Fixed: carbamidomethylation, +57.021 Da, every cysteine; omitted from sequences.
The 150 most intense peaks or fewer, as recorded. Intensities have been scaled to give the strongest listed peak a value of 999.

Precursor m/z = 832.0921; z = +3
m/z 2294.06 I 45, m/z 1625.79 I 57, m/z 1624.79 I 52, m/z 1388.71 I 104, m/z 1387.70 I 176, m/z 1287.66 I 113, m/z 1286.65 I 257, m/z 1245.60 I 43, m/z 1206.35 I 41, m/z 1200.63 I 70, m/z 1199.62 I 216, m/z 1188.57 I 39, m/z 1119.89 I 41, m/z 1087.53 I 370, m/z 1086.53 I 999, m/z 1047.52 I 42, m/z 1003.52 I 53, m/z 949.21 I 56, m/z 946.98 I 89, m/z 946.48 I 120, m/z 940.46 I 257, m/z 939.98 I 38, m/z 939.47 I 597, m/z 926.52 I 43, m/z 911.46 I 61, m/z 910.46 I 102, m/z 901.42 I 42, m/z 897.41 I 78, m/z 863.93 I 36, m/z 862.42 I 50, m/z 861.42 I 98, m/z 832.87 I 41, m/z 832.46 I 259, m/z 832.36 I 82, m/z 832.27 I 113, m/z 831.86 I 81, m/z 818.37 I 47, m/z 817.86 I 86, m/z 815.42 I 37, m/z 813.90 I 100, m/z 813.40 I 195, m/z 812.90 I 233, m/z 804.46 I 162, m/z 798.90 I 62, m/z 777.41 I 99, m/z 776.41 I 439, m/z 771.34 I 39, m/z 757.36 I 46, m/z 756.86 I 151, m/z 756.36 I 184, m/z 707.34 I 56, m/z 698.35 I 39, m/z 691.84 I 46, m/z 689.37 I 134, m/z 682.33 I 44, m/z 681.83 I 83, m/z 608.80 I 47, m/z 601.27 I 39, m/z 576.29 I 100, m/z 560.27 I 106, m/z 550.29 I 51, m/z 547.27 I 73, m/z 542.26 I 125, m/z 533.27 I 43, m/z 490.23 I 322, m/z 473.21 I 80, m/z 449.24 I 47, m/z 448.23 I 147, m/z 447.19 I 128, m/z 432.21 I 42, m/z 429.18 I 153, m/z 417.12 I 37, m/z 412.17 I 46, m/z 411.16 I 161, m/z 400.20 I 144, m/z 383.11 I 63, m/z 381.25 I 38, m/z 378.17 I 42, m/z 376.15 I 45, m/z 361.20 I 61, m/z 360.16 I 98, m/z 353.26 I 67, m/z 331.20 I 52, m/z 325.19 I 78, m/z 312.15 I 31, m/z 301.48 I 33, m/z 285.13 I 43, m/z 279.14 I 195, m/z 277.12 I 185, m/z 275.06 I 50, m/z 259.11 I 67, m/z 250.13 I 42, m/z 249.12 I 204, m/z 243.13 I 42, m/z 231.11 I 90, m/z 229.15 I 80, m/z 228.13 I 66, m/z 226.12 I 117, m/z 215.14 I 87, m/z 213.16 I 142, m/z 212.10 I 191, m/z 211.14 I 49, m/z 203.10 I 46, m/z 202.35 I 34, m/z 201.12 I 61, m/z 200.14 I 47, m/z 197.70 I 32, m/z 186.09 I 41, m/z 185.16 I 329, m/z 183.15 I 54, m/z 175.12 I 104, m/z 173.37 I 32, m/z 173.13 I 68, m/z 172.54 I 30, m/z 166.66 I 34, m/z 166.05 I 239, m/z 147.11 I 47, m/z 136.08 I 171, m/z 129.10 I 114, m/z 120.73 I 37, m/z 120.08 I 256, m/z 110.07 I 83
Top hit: VYHFWQVDLGHELPIGLPNIM[Oxidation]
Conf.: 99%
Explained intensity: 25%; Cleavages seen: 12 of 20; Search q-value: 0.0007; Specificity: one end was not made by the enzyme; Residues whose order the peaks leave open: V1-H3, W5-Q6, V7-L9, P14-G16, P18-N19
Fragment ions: immonium H 110.07 | immonium F 120.08 | immonium Y 136.08 | y1 166.05 | y2-CH4SO 215.14 | y2 279.14 | internal LPN 325.19 | y3-NH3 376.15 | internal LPIG 381.25 | b3 400.20 | y4-NH3 473.21 | y4 490.23 | b4 547.27 | b11^2 691.84 | b12^2 756.36 | b12^2 iso1 756.86 | b12^2 iso2 757.36 | b13^2 812.90 | b13^2 iso1 813.40 | b13^2 iso2 813.90 | b6 861.42 | b6 iso1 862.42 | b16^2 946.48 | b16^2 iso1 946.98 | b9 1188.57 | b10 1245.60 | b13 1624.79 | b13 iso1 1625.79

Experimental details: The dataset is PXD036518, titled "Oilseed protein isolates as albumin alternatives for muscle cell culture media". Enzyme: trypsin. The mass spectrometer used was Orbitrap Exploris 480, with HCD as the fragmentation method.